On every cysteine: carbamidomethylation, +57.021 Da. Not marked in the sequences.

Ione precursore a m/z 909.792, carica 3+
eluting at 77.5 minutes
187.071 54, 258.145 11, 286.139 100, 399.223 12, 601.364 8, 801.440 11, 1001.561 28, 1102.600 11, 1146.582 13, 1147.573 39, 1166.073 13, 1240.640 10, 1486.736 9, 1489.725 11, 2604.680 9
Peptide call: GEVIASTFDRPAEDHTTVAELAIER
Confidence: fairly high, 90%
Mods: none; Formula: C117H187N33O42; Calculated mass: 2726.3511 Da; Explained intensity: 70%; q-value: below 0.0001; Measured neutral mass: 2726.354 Da; Order taken from the database: G1-E2, A5-H15, T17-V18, A19-E20, L21-R25
Fragment annotation:
187.071	b2
258.145	a3
286.139	b3
399.223	b4
601.364	y5
801.440	y7
1001.561	y9
1102.600	y10

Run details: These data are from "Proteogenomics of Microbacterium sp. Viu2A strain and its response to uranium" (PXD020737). Derived from Microbacterium sp. Sample conditions: strain: Viu2A. Digestion was done with trypsin. Tandem mass spectra were obtained on Q Exactive HF.